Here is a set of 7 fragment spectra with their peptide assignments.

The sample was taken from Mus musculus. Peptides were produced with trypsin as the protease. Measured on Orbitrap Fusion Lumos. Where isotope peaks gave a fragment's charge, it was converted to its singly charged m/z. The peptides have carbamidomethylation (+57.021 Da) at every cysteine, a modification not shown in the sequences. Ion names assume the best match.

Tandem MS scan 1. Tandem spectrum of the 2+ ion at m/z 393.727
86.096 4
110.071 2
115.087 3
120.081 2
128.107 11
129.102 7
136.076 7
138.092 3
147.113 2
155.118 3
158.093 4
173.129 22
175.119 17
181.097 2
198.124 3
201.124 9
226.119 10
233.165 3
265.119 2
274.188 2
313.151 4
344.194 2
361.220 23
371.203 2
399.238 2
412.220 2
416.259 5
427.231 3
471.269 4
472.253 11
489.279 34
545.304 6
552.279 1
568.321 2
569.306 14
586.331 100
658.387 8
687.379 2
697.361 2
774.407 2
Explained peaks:
y1	175.119
y2	274.188
y3	361.220
y4	489.279
y5	586.331
y6	687.379
y6++	344.194
b2	201.124
y1-NH3	158.093
y4-H2O	471.269
y4-NH3	472.253
y5-H2O	568.321
y5-NH3	569.306
a2	173.129
int(PQ-CO)	198.124
int(PQ)	226.119
int(PQS)	313.151
int(PQSV)	412.220
Match: VTPQSVR
Probability correct: 99%
Other candidates: n/a
Explained intensity: 76% | Backbone bonds with an ion: 6 of 6 | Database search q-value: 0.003

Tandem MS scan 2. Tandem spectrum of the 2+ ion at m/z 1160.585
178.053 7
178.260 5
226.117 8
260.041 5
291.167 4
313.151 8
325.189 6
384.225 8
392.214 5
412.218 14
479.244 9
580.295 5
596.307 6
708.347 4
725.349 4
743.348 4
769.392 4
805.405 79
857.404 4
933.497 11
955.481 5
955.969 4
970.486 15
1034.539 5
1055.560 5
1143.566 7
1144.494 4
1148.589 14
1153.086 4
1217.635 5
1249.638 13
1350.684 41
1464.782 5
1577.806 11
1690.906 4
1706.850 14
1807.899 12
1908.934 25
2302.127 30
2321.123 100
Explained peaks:
y3	291.167
y4	392.214
y5	479.244
y6	580.295
y7	708.347
y8	805.405
y9	933.497
y10	1034.539
y11	1148.589
y12	1249.638
y13	1350.684
y15	1577.806
y16	1706.850
y17	1807.899
y18	1908.934
b3	313.151
b4	412.218
b7	743.348
b8	857.404
b9	970.486
b6-H2O	596.307
b7-H2O	725.349
b18-H2O++	955.969
a4	384.225
int(PQ)	226.117
int(PQV)	325.189
Match: SPQVTTENITTNTKPQTSTSGK
Probability correct: 99%
Other candidates: n/a
Explained intensity: 63% | Backbone bonds with an ion: 17 of 21 | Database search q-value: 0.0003 | Source protein: Proliferation marker protein Ki-67 (Mki67, E9PVX6) | Taxon: Mus musculus

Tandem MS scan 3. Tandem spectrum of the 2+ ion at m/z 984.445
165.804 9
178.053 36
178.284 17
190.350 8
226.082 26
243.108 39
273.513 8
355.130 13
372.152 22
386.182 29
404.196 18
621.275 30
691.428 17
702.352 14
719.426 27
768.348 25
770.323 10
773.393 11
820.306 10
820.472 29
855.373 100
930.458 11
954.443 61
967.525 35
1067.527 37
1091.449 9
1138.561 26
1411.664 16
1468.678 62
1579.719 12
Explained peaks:
y5	621.275
y6	768.348
y7	855.373
y8	954.443
y9	1067.527
y10	1138.561
y13	1411.664
y14	1468.678
b2	243.108
b3	372.152
y15-NH3	1579.719
b2-NH3	226.082
b3-NH3	355.130
Match: NQEQGDSAALVSFSEEEK
Probability correct: 99%
Other candidates: n/a
Explained intensity: 61% | Backbone bonds with an ion: 10 of 17 | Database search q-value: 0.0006 | Source protein: Protein SHQ1 homolog (Shq1, Q7TMX5) | Taxon: Mus musculus

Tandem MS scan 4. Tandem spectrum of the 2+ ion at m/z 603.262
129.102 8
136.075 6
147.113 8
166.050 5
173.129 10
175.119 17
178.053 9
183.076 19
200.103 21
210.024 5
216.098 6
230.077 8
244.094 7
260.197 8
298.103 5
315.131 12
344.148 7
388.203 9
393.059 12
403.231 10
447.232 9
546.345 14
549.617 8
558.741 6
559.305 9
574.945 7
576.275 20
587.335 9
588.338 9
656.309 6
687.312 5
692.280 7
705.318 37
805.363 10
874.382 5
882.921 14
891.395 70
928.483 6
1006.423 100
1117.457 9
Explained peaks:
y1	175.119
y4	447.232
y5	576.275
y6	705.318
y7	891.395
y8	1006.423
b2	200.103
b3	315.131
y6-H2O	687.312
y9-NH3	1117.457
y9-H2O++	558.741
b2-NH3	183.076
b3-NH3	298.103
int(QD-CO)	216.098
int(QD)	244.094
Match: AQDWEENASR
Probability correct: 99%
Other candidates: n/a
Explained intensity: 62% | Backbone bonds with an ion: 6 of 9 | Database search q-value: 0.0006 | Source protein: Midasin (Mdn1, A2ANY6) | Taxon: Mus musculus

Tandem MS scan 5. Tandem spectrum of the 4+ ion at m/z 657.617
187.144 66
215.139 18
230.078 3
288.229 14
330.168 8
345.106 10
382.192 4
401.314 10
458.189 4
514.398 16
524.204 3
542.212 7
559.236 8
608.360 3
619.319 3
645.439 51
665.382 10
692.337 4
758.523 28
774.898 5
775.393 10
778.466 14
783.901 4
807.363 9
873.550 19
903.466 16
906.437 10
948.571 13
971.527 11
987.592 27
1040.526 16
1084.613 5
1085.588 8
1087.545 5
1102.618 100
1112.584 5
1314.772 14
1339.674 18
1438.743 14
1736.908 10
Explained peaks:
y5	619.319
y8	903.466
y9	1040.526
y12	1339.674
y13	1438.743
y14++	783.901
y16	1736.908
b3	382.192
b5	608.360
b6	665.382
b7	778.466
b9	948.571
y14-H2O++	774.898
y14-NH3++	775.393
Match: MHILLGLLGLQVGELHGNLSQTQR
Probability correct: 99%
Other candidates: n/a
Explained intensity: 23% | Backbone bonds with an ion: 12 of 23 | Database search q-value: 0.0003 | Source protein: Probable ATP-dependent RNA helicase DDX27 (Ddx27, Q921N6) | Taxon: Mus musculus

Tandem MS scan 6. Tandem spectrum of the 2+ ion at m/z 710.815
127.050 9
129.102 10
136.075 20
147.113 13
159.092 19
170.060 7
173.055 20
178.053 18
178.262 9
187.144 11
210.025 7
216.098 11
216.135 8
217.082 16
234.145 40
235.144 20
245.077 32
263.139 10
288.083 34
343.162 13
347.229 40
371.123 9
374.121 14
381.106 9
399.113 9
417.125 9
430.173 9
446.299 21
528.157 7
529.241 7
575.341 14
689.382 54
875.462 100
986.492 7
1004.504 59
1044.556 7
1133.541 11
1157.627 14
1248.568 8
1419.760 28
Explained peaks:
y1	147.113
y2	234.145
y3	347.229
y4	446.299
y5	575.341
y6	689.382
y7	875.462
y8	1004.504
y9	1133.541
y10	1248.568
b2	173.055
b3	288.083
b4	417.125
y1-H2O	129.102
y2-H2O	216.135
y8-H2O	986.492
b4-H2O	399.113
b5-H2O	528.157
int(DE-CO)	217.082
int(DE)	245.077
int(NEV)	343.162
int(DEE)	374.121
int(EWN)	430.173
int(WNEV)	529.241
imm W	159.092
Match: GDDEEWNEVLSK
Probability correct: 99%
Other candidates: n/a
Explained intensity: 75% | Backbone bonds with an ion: 10 of 11 | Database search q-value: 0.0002 | Source protein: RNA cytidine acetyltransferase (Nat10, Q8K224) | Taxon: Mus musculus

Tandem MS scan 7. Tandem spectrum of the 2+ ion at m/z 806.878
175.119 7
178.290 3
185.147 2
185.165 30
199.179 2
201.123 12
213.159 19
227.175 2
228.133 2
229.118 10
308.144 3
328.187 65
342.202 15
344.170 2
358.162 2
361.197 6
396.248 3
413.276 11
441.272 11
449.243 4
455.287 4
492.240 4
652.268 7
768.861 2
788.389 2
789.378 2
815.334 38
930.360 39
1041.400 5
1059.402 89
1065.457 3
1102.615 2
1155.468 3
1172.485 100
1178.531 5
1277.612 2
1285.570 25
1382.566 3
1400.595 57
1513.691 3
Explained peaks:
y1	175.119
y2	361.197
y3	492.240
y4	652.268
y5	815.334
y6	930.360
y7	1059.402
y8	1172.485
y9	1285.570
y10	1400.595
y11	1513.691
b2	213.159
b3	328.187
b4	441.272
y2-NH3	344.170
y7-H2O	1041.400
y8-NH3	1155.468
a2	185.165
a4	413.276
int(IL-CO)	199.179
int(LD-CO)	201.123
int(IL)	227.175
int(LD)	229.118
int(LDI)	342.202
int(LED)	358.162
int(LDIL)	455.287
Match: VLDILEDYCMWR
Probability correct: 99%
Other candidates: n/a
Explained intensity: 94% | Backbone bonds with an ion: 11 of 11 | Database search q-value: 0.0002 | Source protein: SWI/SNF-related matrix-associated actin-dependent regulator of chromatin subfamily A member 5 (Smarca5, Q91ZW3) | Taxon: Mus musculus